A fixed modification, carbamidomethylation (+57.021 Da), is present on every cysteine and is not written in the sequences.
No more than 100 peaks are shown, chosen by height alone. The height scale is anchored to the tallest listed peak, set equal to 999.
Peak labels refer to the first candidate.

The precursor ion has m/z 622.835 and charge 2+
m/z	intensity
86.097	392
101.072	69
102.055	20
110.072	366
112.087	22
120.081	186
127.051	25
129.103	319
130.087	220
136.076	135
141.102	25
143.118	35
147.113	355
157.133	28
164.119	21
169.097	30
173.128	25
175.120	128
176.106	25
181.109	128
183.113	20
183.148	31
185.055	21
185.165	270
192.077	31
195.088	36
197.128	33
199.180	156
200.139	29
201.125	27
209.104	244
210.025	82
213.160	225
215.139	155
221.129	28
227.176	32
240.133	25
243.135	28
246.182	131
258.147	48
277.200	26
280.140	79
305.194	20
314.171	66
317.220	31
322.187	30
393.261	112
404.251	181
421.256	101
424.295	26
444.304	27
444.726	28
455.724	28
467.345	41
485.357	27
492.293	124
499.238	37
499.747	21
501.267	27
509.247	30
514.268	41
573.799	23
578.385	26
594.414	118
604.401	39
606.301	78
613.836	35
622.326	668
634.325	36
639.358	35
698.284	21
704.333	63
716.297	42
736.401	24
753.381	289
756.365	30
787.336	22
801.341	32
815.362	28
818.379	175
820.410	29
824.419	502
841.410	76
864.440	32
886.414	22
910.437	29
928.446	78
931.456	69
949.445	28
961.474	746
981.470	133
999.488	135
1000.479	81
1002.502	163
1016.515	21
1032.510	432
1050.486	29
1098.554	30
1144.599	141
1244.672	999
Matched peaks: 961.474 (y9); 824.419 (y8); 1032.510 (y10); 86.097 (Imm-L/I); 110.072 (Imm-H); 147.113 (y1); 129.103 (y1-H2O); 753.381 (y7); 185.165 (a2); 209.104 (internal AH); 213.160 (b2); 130.087 (y1-NH3); 120.081 (Imm-F); 404.251 (y4); 999.488 (b10); 981.470 (b10-H2O); 246.182 (y2); 181.109 (internal AH-CO); 492.293 (b5); 393.261 (a4); 421.256 (b4); 280.140 (internal AHA); 928.446 (b9); 606.301 (y6); 841.410 (b8); 258.147 (internal SAV); 613.836 (precursor-H2O^2+); 639.358 (b6); 317.220 (y3); 322.187 (internal LAH); 1098.554 (b11); 910.437 (b9-H2O); 455.724 (b9-H2O^2+); 501.267 (y5-H2O); 240.133 (internal SAV-H2O)
Ranking: {"VLAHAFSDSAVK": "99%"}
Chemical formula: C56H89N15O17; Calculated monoisotopic mass: 1243.6561 Da; Intensity explained: 57%; Backbone bonds with an ion: 9 of 11; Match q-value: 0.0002; Protein: Uncharacterized protein (SMACR_05894, A0A8S8ZXQ6); Observed mass: 1243.655 Da; Stretches of unproven order: V1-L2, S7-D8

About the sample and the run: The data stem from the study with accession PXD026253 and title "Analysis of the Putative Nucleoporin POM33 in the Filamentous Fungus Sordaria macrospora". Sample source (organism): Sordaria macrospora. Sample conditions: material: mycelium; medium: biomalt maize medium (BMM), liquid; time: 3 days growth; extract: anti-TagRFP-T pulldown, in-gel tryptic digest. Proteolysis: trypsin. Instrument of acquisition: Q Exactive HF. Fragment peaks have been charge-reduced to 1+ wherever their charge could be determined.